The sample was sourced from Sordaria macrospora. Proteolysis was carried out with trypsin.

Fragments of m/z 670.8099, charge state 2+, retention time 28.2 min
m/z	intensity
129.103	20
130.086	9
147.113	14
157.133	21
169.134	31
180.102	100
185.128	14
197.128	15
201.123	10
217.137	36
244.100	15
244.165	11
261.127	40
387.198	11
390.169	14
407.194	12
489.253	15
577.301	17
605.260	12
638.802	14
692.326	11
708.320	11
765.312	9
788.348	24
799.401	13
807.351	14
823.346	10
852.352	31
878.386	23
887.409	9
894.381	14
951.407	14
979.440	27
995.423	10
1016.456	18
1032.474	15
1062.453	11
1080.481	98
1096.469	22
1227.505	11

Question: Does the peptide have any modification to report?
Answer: Yes, it is modified: oxidation on M2.

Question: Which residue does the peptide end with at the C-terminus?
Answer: K (lysine).

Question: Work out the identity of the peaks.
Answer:
y1: 147.113
y3: 407.194
y5: 577.301
y6: 692.326
y7: 807.351
y8: 878.386
y9: 979.440
y10: 1080.481
y11: 1227.505
b2: 261.127
y1-18: 129.103
y1-17: 130.086
y3-17: 390.169
y11-18^2+: 605.260
b2-64: 197.128
precursor-64^2+: 638.802

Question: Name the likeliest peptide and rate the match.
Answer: IM[+15.9949]TTADDGLMEK - 99%

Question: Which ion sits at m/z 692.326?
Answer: Peak at m/z 692.326, assigned y6: the last 6 residues (DGLMEK), charge 1+.

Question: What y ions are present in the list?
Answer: y1, y3, y5, y6, y7, y8, y9, y10 and y11.